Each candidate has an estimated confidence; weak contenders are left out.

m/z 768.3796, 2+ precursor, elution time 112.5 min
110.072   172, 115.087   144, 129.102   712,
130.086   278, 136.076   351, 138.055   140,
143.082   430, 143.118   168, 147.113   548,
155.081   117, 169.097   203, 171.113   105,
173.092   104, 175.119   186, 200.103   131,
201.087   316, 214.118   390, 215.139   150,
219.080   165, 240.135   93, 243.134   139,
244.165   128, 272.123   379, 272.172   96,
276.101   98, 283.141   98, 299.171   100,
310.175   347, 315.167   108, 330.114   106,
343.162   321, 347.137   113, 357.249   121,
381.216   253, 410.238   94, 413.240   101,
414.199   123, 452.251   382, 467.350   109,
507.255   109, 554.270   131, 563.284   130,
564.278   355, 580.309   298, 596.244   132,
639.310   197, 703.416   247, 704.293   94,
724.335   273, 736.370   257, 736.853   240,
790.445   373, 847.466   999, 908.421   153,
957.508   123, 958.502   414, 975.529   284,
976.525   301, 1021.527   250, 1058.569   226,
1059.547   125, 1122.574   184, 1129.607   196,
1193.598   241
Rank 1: AAAEAM[Oxidation]QGPIQAAYK
Probability: 99%
Theoretical neutral mass: 1534.7450 Da
Species: Danio rerio
Neutral mass: 1534.745 Da
Order not fixed by the main ion series: P9-I10
What each peak is:
110.072   172 ?, 115.087   144 a(2), 129.102   712 y(1)-H2O,
130.086   278 y(1)-NH3, 136.076   351 Y immonium, 138.055   140 ?,
143.082   430 b(2), 143.118   168 ?, 147.113   548 y(1),
155.081   117 int GP, 169.097   203 ?, 171.113   105 ?,
173.092   104 int AE-CO, 175.119   186 ?, 200.103   131 int QA,
201.087   316 int AE, 214.118   390 b(3), 215.139   150 ?,
219.080   165 int AM[Oxidation], 240.135   93 ?, 243.134   139 ?,
244.165   128 ?, 272.123   379 int AAE, 272.172   96 ?,
276.101   98 int M[Oxidation]Q, 283.141   98 int QGP, 299.171   100 ?,
310.175   347 y(2), 315.167   108 a(4), 330.114   106 ?,
343.162   321 b(4), 347.137   113 int AM[Oxidation]Q, 357.249   121 ?,
381.216   253 y(3), 410.238   94 int PIQA, 413.240   101 ?,
414.199   123 b(5), 452.251   382 y(4), 467.350   109 ?,
507.255   109 ?, 554.270   131 ?, 563.284   130 y(5)-NH3,
564.278   355 ?, 580.309   298 y(5), 596.244   132 ?,
639.310   197 ?, 703.416   247 ?, 704.293   94 ?,
724.335   273 ?, 736.370   257 ?, 736.853   240 ?,
790.445   373 y(7), 847.466   999 y(8), 908.421   153 ?,
957.508   123 ?, 958.502   414 y(9)-NH3, 975.529   284 y(9),
976.525   301 y(9) iso1, 1021.527   250 ?, 1058.569   226 y(10)-CH4SO,
1059.547   125 ?, 1122.574   184 ?, 1129.607   196 y(11)-CH4SO,
1193.598   241 y(11)

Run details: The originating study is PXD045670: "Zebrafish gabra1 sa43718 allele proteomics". The sample derives from Danio rerio. Conditions of this sample: material: whole brain homogenate. enzyme=trypsin. MS used: Q Exactive.